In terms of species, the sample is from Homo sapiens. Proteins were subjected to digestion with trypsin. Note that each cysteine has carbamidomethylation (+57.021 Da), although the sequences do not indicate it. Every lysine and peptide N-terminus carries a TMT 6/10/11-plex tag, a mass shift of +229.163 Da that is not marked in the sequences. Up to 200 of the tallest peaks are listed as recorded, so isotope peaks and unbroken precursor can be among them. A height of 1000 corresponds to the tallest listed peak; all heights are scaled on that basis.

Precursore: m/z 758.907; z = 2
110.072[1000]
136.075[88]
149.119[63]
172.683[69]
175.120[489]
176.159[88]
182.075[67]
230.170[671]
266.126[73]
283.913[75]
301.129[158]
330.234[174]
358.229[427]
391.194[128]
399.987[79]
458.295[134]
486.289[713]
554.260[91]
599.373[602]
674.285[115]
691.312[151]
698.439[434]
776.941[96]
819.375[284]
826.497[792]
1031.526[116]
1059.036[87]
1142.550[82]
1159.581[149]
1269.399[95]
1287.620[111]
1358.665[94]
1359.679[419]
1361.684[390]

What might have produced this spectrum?
QQLVQHYSER (confident, 99%)

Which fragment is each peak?
* 110.072 = immonium H
* 136.075 = immonium Y
* 175.120 = y1
* 230.170 = cleaved tag
* 266.126 = int. QH
* 301.129 = int. HY
* 330.234 = a1
* 358.229 = b1
* 391.194 = y3
* 458.295 = a2
* 486.289 = b2
* 554.260 = y4
* 599.373 = b3
* 674.285 = y5-17
* 691.312 = y5
* 698.439 = b4
* 819.375 = y6
* 826.497 = b5
* 1031.526 = y8
* 1142.550 = y9-17
* 1159.581 = y9